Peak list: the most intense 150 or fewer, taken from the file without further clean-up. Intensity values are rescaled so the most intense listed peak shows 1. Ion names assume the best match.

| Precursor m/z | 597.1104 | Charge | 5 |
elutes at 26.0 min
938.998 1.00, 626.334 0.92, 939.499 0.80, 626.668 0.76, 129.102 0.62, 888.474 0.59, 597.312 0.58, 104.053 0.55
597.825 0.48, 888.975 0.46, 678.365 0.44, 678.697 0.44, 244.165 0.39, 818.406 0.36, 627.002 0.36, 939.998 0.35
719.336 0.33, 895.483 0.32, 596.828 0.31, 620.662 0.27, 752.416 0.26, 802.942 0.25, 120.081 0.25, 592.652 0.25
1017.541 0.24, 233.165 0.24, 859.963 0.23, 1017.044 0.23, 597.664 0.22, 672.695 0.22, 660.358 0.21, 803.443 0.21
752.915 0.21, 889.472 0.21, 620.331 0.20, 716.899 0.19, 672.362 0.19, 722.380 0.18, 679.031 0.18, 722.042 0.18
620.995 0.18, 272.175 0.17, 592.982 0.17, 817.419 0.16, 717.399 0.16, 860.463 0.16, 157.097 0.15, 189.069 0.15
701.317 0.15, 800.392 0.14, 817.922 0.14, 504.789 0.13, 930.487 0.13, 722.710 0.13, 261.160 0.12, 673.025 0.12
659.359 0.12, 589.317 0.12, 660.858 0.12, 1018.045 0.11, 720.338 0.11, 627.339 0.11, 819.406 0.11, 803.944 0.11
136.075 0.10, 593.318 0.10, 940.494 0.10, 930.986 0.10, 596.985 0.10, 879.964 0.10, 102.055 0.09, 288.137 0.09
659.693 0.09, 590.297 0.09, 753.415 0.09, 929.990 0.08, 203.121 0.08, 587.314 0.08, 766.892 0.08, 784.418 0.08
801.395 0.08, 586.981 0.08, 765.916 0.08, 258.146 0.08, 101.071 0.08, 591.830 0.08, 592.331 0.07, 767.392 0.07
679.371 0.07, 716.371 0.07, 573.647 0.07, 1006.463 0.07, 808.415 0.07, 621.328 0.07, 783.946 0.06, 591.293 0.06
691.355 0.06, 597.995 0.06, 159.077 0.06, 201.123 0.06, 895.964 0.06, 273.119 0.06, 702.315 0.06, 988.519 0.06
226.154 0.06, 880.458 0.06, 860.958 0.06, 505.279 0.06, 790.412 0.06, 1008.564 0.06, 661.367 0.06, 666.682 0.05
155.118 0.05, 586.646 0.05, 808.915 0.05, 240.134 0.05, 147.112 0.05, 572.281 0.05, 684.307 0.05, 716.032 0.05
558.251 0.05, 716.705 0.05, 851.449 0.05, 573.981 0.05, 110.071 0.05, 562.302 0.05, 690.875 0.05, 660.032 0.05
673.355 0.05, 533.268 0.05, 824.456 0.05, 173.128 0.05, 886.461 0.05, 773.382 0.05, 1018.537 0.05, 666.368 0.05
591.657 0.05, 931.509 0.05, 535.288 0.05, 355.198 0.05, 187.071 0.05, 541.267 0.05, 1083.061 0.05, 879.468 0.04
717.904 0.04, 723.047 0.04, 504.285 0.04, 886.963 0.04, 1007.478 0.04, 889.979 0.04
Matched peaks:
mz,ion
147.112,y(1)
244.165,y(2)
784.418,y(7)
535.288,y(9)++
591.830,y(10)++
660.358,y(11)++
716.899,y(12)++
752.416,y(13)++
802.942,y(14)++
859.963,y(15)++
573.647,y(15)+++
888.474,y(16)++
592.652,y(16)+++
938.998,y(17)++
626.334,y(17)+++
659.359,y(18)+++
1017.044,y(19)++
678.365,y(19)+++
722.042,y(20)+++
261.160,b(2)
533.268,b(5)
590.297,b(6)
719.336,b(7)
818.406,b(8)
1006.463,b(10)
129.102,y(1)-H2O
226.154,y(2)-H2O
355.198,y(3)-H2O
851.449,y(15)-NH3++
879.468,y(16)-H2O++
879.964,y(16)-NH3++
929.990,y(17)-H2O++
930.487,y(17)-NH3++
572.281,b(6)-H2O
701.317,b(7)-H2O
800.392,b(8)-H2O
233.165,a(2)
505.279,a(5)
562.302,a(6)
790.412,a(8)
157.097,internal GV
159.077,internal TG
173.128,internal VT-CO
187.071,internal GE
189.069,internal MG
201.123,internal VT
240.134,internal EK-H2O
258.146,internal EK
273.119,internal GSQ
288.137,internal VMG
101.071,Q immonium
102.055,E immonium
104.053,M immonium
110.071,H immonium
120.081,F immonium
573.981,y(15)+++ isotope
592.331,y(10)++ isotope
592.982,y(16)+++ isotope
593.318,y(16)+++ 2nd isotope
626.668,y(17)+++ isotope
627.002,y(17)+++ 2nd isotope
627.339,y(17)+++ 3rd isotope
659.693,y(18)+++ isotope
660.032,y(18)+++ 2nd isotope
660.858,y(11)++ isotope
678.697,y(19)+++ isotope
679.031,y(19)+++ 2nd isotope
679.371,y(19)+++ 3rd isotope
702.315,b(7)-H2O isotope
717.399,y(12)++ isotope
717.904,y(12)++ 2nd isotope
720.338,b(7) isotope
722.380,y(20)+++ isotope
722.710,y(20)+++ 2nd isotope
723.047,y(20)+++ 3rd isotope
752.915,y(13)++ isotope
753.415,y(13)++ 2nd isotope
801.395,b(8)-H2O isotope
803.443,y(14)++ isotope
803.944,y(14)++ 2nd isotope
819.406,b(8) isotope
860.463,y(15)++ isotope
860.958,y(15)++ 2nd isotope
880.458,y(16)-NH3++ isotope
888.975,y(16)++ isotope
889.472,y(16)++ 2nd isotope
889.979,y(16)++ 3rd isotope
930.986,y(17)-NH3++ isotope
939.499,y(17)++ isotope
939.998,y(17)++ 2nd isotope
940.494,y(17)++ 3rd isotope
1017.541,y(19)++ isotope
1018.045,y(19)++ 2nd isotope
Potential peptides: {"FLGSQGEVMGVTGNTAIHLREPGEKEPK": "very strong"}
Formula: C129H209N37O42S
Monoisotopic mass: 2980.5077 Da
Precursor error: +2.7 ppm
Bond coverage: 19 of 27
Species: Akkermansia muciniphila
Precursor neutral mass: 2980.516 Da
Residues the ladder does not order: F1-L2, G3-Q5, R20-E21, P22-E26

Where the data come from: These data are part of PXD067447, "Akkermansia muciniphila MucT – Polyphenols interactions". Material from Akkermansia muciniphila ATCC BAA-835 was analysed. Experimental condition: strain: MucT (ATCC BAA-835); material: cells; medium: basal medium; treatment: vehicle control; time: 21 h. The peptides result from digestion with trypsin. Setup: Orbitrap Exploris 480, HCD.